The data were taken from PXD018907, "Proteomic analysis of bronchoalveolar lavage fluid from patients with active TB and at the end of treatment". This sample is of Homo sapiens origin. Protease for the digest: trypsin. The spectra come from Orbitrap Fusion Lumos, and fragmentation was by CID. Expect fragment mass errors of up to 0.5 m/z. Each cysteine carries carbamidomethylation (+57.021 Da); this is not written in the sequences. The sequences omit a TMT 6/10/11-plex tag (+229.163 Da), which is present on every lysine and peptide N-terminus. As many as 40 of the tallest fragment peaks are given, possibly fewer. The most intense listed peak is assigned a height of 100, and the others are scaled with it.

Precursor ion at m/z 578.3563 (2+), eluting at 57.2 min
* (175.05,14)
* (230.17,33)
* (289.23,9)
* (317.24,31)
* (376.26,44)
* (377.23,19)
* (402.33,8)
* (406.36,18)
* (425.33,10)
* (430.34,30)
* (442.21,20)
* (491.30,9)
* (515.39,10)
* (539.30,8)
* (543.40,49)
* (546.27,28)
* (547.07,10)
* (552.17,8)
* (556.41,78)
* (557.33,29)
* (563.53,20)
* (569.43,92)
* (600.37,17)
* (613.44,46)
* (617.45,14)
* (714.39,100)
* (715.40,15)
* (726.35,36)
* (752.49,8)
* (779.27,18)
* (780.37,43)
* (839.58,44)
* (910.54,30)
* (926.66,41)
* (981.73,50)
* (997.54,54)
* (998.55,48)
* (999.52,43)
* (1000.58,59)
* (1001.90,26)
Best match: SLIGNPVAR, 0.99
PTMs: only the fixed ones | Formula: C48[13C]4H91N14[15N]O14 | Precursor mass error: +0.5 ppm | Matched intensity: 57% | Backbone bonds with an ion: 7 of 8 | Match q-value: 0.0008 | Protein: Complement component C7 (C7, P10643) | Location: 604-612 | Specificity: one end was not made by the enzyme
Explained peaks: y1 (175.05) | y4 (442.21) | y5 (556.41) | y6 (613.44) | y7 (726.35) | y8 (839.58) | b1 (317.24) | b2 (430.34) | b3 (543.40) | b4 (600.37) | b5 (714.39) | b7 (910.54) | b8 (981.73) | y4-NH3 (425.33) | y5-NH3 (539.30) | a1 (289.23) | a2 (402.33) | a3 (515.39) | p-H2O(2+) (569.43) | y5 M+1 (557.33) | b5 M+1 (715.40)